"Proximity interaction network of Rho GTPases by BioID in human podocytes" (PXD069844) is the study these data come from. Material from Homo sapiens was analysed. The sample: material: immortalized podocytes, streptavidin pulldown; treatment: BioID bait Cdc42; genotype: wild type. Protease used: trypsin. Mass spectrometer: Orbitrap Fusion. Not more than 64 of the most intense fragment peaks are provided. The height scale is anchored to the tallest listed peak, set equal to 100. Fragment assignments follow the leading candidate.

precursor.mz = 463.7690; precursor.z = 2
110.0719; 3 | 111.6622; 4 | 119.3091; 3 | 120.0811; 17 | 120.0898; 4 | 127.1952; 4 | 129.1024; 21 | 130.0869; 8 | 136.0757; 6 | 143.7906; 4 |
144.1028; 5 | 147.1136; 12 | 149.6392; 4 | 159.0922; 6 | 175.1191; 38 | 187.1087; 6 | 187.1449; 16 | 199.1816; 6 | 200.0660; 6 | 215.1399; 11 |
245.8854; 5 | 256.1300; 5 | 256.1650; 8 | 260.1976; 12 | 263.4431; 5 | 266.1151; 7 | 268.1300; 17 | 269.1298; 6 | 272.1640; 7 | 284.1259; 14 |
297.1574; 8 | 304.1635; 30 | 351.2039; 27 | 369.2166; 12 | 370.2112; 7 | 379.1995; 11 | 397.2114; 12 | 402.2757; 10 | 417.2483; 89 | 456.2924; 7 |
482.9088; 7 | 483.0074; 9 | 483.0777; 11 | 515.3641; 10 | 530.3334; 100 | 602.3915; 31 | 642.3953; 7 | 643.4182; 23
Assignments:
175.1191 → y1
304.1635 → y2
417.2483 → y3
530.3334 → y4
643.4182 → y5
284.1259 → b3
397.2114 → b4
266.1151 → b3-H2O
379.1995 → b4-H2O
256.1300 → a3
369.2166 → a4
187.1449 → int. TL-CO
215.1399 → int. TL
Ranking:
#1 [Gln->pyro-Glu]-QATLLLER - near certain, 99%
Matched intensity: 54%
From protein: Gasdermin-E (GSDME, O60443)
Residues whose order the peaks leave open: Q1-T3